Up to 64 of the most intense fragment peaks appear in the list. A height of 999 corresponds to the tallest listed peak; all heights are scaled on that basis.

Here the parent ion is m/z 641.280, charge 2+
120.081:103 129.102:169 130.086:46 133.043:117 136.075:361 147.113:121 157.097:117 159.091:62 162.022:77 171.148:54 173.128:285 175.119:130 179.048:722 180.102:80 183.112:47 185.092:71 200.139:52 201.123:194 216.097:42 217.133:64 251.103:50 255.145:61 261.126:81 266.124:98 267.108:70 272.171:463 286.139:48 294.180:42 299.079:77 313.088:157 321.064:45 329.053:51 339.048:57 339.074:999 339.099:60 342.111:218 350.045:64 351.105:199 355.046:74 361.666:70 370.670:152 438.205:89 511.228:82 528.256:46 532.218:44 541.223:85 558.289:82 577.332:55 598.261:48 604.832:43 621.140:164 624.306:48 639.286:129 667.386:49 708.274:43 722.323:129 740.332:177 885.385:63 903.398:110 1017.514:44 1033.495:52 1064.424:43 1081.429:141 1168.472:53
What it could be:
  ISPFEHQTYC[Carbamidomethyl] (99%)
Modifications: carbamidomethylation on C10; Theoretical neutral mass: 1280.5496 Da; Share of listed intensity explained: 36%; Neutral mass: 1280.545 Da; Specificity: one end was not made by the enzyme; Residues whose order the peaks leave open: P3-E5, H6-T8
Labelled peaks: [(179.05, "y1"), (342.11, "y2"), (708.27, "y5"), (1081.43, "y8"), (541.22, "y8^2"), (1168.47, "y9"), (201.12, "b2"), (532.22, "y8-H2O^2"), (183.11, "b2-H2O"), (173.13, "a2"), (511.23, "int(PFEH)"), (639.29, "int(PFEHQ)"), (740.33, "int(PFEHQT)"), (120.08, "F immonium"), (133.04, "C(cam) immonium"), (136.08, "Y immonium")]

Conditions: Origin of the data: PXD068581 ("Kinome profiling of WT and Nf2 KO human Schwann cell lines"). The sample comes from Homo sapiens. Kinome profiling of an immortalized human Schwann cell line (02.3 2lambda) comparing a control line with three NF2 knockout clones generated by CRISPR-Cas9, to find kinases altered by NF2 loss in schwannoma models. Kinases were enriched by multiplexed inhibitor beads and measured by LC-MS/MS. Conditions of this sample: strain: hTERT ipn02.3 2lambda Schwann cell line; material: cultured Schwann cells; genotype: NF2 knockout; clone: NF2 knockout clone 3; medium: DMEM with 10% fetal bovine serum; extract: multiplexed kinase inhibitor bead (MIB) enrichment. The proteins had been digested by trypsin. Instrument: Q Exactive HF (fragmentation by HCD).